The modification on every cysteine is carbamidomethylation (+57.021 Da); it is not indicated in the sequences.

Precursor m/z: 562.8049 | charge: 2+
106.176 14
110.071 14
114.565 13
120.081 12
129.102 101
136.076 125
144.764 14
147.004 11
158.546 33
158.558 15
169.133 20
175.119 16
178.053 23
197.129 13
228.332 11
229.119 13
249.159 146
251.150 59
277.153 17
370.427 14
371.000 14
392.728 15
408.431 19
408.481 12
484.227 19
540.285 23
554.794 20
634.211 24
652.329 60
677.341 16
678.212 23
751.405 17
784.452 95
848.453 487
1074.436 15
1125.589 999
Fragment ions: y1-H2O at 129.10; imm(Y) at 136.08; a2 at 249.16; b2 at 277.15; y6 at 652.33; y7 at 751.41; y8-CH4SO at 784.45; y8 at 848.45
Matches:
* LYPVTM[+15.9949]AVSK, probability 0.90
Mods: oxidation on M6
Precursor mass error: +0.5 ppm
Backbone bonds with an ion: 3 of 9
Source protein: Glucose-1-phosphate thymidylyltransferase 1 (rfbA, P37744)
Taxon: Escherichia coli
Order taken from the database: L1-Y2, T5-K10

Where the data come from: Sample origin: Escherichia coli. Experimental condition: strain: chi1488 (minicell-producing); material: minicells (cell poles); extract: anti-GFP pull-down of MS2-GFP-bound RNA, on-bead tryptic digest. The protein sample was treated with trypsin for digestion. The peptides were measured on Q Exactive Plus. Multiply charged fragments may be listed at their singly charged m/z, since the data were charge-deconvoluted.